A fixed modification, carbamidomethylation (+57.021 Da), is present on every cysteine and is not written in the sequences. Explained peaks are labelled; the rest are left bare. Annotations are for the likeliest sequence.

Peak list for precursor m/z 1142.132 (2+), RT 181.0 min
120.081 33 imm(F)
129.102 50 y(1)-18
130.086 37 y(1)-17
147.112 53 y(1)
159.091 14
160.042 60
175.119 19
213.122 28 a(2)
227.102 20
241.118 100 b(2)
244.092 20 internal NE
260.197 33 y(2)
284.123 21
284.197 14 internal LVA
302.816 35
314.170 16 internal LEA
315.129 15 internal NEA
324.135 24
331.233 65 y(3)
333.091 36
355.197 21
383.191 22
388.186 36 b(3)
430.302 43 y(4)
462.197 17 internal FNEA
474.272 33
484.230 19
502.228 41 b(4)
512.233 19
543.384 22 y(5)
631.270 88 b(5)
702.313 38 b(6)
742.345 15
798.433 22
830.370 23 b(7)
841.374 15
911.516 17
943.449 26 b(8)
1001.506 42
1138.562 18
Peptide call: (+26.02)-VDFNEAQLKENLEALLVALK
Confidence in the match: high, 90%
Alternative assignments: nothing close
Modifications: an acetaldehyde adduct on the N-terminus
Calculated mass: 2282.2522 Da
Matched intensity: 63%
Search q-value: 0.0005
From protein: Large ribosomal subunit protein uL1 (rplA, B4EYV2)
Protein's organism: Proteus mirabilis
Observed mass: 2282.249 Da
Residues the ladder does not order: V1-D2, K9-L15

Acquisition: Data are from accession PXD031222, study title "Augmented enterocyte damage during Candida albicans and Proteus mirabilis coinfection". Species in the dataset: Candida albicans and Proteus mirabilis HI4320. Conditions of this sample: strain: HI4320; medium: KBM cell culture medium; treatment: none (unconditioned medium); time: 5 h. Protease: trypsin. Tandem mass spectra were obtained on Q Exactive HF.